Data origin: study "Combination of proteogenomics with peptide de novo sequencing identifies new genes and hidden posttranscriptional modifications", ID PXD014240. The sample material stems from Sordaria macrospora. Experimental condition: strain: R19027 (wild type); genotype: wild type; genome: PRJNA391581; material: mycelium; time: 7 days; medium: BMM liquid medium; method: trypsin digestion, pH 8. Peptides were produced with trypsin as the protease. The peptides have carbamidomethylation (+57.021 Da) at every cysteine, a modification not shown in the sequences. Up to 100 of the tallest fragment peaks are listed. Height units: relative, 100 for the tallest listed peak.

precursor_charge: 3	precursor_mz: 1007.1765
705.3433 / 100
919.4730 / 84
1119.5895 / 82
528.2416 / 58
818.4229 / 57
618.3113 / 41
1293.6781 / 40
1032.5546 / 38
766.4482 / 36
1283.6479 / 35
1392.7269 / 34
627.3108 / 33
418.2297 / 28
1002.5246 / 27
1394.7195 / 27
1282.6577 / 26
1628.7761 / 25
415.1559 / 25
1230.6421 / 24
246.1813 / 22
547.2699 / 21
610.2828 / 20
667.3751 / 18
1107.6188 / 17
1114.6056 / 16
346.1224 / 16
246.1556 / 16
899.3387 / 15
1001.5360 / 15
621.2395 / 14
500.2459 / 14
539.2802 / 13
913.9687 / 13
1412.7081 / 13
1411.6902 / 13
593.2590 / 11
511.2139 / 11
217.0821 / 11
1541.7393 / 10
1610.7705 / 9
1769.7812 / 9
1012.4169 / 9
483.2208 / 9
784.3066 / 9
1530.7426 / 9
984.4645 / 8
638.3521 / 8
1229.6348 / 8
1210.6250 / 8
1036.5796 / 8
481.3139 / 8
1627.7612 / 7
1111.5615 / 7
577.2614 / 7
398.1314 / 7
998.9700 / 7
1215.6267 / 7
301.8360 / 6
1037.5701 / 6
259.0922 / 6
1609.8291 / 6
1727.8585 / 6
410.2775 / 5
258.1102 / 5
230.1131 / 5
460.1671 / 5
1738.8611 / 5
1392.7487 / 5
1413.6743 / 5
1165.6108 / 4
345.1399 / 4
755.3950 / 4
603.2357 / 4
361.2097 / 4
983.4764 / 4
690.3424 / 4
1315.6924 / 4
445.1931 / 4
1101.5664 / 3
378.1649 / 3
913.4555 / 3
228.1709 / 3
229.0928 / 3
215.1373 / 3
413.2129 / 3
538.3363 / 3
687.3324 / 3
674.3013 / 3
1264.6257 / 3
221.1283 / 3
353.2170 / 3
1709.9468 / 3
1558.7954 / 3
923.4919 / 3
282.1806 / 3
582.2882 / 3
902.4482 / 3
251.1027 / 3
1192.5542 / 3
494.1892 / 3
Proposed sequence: DANNIVKPALAGEVSEEYSLTLSAEGDVK (0.99)
PTMs: none
Elemental formula: C130H211N33O49
Error: +1.4 ppm
Share of listed intensity explained: 61%
Cleavages seen: 21 of 28
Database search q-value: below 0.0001
Protein match: Beta-hexosaminidase (SMACR_04610, A0A8S9A4X4)
Protein positions: 122-150
Taxon: Sordaria macrospora
Precursor neutral mass: 3018.508 Da
Residues the ladder does not order: D1-N4, P8-A9, G12-E13, S15-E16, V28-K29
Fragment matches: 705.3433 -> y7, 919.4730 -> y9, 1119.5895 -> y11, 528.2416 -> b5, 818.4229 -> y8, 618.3113 -> y6, 1293.6781 -> b13, 1032.5546 -> y10, 627.3108 -> b6, 418.2297 -> y4, 1282.6577 -> y12, 415.1559 -> b4, 246.1813 -> y2, 547.2699 -> y5, 610.2828 -> b6-17, 1107.6188 -> b11, 346.1224 -> internal SEE, 500.2459 -> a5, 539.2802 -> internal PALAGE, 1411.6902 -> y13, 511.2139 -> b5-17, 217.0821 -> internal SE, 1610.7705 -> y15-17, 1036.5796 -> b10, 1627.7612 -> y15, 398.1314 -> b4-17, 259.0922 -> internal EE, 410.2775 -> internal KPAL, 258.1102 -> internal AGE, 1392.7487 -> b14, 345.1399 -> internal SAEG, 755.3950 -> b7, 361.2097 -> y3, 983.4764 -> y19-18(2+), 445.1931 -> internal EVSE, 1101.5664 -> b21(2+), 228.1709 -> y2-18, 229.0928 -> internal NN, 215.1373 -> internal LT, 413.2129 -> internal ANNI, 687.3324 -> y7-18, 1264.6257 -> y12-18, 353.2170 -> internal PALA, 923.4919 -> b9, 282.1806 -> internal PAL, 902.4482 -> y9-17, 251.1027 -> internal YS